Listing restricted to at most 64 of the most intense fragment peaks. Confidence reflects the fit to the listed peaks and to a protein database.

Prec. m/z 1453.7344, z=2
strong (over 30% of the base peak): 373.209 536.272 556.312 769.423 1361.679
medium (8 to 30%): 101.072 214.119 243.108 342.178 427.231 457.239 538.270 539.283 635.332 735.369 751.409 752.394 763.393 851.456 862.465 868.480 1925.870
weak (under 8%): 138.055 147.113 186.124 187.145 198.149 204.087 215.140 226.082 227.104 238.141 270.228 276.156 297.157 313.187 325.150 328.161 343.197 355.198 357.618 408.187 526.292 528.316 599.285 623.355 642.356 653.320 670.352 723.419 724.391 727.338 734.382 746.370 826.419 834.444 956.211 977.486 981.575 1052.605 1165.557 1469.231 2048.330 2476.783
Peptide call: TLQNVNVVIATYNDPVMGDVQVYPEK
Estimated confidence: confident
Molecular formula: C129H204N32O42S; Theoretical neutral mass: 2905.4532 Da; Bond coverage: 19 of 25; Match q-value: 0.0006; Protein: Elongation factor 2 (Tb10.70.2650, Q38BE4); Protein positions: 179-204; Measured neutral mass: 2905.454 Da
Fragment annotation:
147.113 y1
276.156 y2
373.209 y3
536.272 y4
635.332 y5
763.393 y6
862.465 y7
977.486 y8
1165.557 y10
1361.679 y12
1925.870 y17
215.140 b2
343.197 b3
457.239 b4
556.312 b5
670.352 b6
769.423 b7
868.480 b8
981.575 b9
1052.605 b10
355.198 y3-H2O
746.370 y6-NH3
539.283 b5-NH3
653.320 b6-NH3
751.409 b7-H2O
752.394 b7-NH3
851.456 b8-NH3
187.145 a2
528.316 a5
642.356 a6
186.124 internal NV-CO
214.119 internal NV
227.104 internal PE
243.108 internal QN
313.187 internal VNV
328.161 internal NVN
342.178 internal QNV
427.231 internal NVNV
599.285 internal PVMGDV
101.072 imm. Q

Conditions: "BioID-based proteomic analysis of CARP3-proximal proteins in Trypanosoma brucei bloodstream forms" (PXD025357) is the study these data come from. Source species: Trypanosoma brucei. Recorded for this sample: material: cells; time: bloodstream form. The proteins underwent trypsin digestion. Instrument of acquisition: Q Exactive. Fragments with a clear isotope pattern were recalculated as singly charged ions.